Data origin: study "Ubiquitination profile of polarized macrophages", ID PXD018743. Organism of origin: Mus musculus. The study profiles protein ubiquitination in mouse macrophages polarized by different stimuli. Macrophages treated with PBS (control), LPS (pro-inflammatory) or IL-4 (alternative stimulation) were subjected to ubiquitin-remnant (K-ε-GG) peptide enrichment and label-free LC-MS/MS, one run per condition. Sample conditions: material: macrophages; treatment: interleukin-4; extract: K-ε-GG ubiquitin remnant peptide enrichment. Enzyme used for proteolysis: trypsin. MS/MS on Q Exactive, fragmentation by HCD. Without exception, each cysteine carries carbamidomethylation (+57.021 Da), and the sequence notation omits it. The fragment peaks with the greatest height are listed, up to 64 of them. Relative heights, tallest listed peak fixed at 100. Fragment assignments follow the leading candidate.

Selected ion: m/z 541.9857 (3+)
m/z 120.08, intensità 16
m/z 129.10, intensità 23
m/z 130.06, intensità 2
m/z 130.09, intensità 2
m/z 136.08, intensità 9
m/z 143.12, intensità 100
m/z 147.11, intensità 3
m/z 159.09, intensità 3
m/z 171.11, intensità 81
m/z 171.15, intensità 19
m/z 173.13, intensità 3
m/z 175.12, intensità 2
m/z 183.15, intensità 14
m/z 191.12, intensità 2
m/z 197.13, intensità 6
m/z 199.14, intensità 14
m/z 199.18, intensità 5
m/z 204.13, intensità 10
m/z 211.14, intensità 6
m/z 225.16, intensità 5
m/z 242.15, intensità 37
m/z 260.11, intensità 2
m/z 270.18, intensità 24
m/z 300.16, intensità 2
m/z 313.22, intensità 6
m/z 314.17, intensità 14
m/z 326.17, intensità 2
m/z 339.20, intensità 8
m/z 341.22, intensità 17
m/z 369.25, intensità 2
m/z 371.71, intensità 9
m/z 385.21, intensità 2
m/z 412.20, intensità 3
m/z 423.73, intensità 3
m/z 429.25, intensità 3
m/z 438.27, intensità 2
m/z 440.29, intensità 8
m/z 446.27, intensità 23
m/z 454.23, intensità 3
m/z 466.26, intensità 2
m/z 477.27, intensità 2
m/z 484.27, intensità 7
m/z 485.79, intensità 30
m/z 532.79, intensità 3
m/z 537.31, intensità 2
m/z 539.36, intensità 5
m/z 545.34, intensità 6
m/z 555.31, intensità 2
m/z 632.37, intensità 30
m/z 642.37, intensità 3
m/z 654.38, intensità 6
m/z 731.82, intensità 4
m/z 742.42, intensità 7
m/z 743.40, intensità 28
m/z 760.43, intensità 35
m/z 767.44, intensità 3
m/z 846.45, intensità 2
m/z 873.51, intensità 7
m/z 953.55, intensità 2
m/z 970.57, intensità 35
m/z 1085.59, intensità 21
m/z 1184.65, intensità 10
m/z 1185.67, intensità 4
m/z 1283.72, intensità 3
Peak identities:
147.11,y1
204.13,y2
446.27,y3
545.34,y4
632.37,y5
760.43,y6
873.51,y7
970.57,y8
485.79,y8^2+
1085.59,y9
1184.65,y10
1283.72,y11
642.37,y11^2+
171.11,b2
242.15,b3
341.22,b4
440.29,b5
539.36,b6
654.38,b7
129.10,y1-H2O
130.09,y1-NH3
429.25,y3-NH3
742.42,y6-H2O
743.40,y6-NH3
371.71,y6-H2O^2+
953.55,y8-NH3
477.27,y8-NH3^2+
143.12,a2
313.22,a4
171.15,internal VV-CO
183.15,internal PI-CO
199.14,internal VV
211.14,internal PI
270.18,internal VAV
300.16,internal K[GG]G
314.17,internal VVD
326.17,internal DPI
339.20,internal PIQ
369.25,internal VAVV
454.23,internal DPIQ
767.44,internal PIQSVK[GG]
Rank 1: AVAVVVDPIQSVK[GG]GK (almost certain)
Modified residues: a diglycine remnant of ubiquitin on K13
Precursor mass error: -0.2 ppm
Intensity explained: 88%
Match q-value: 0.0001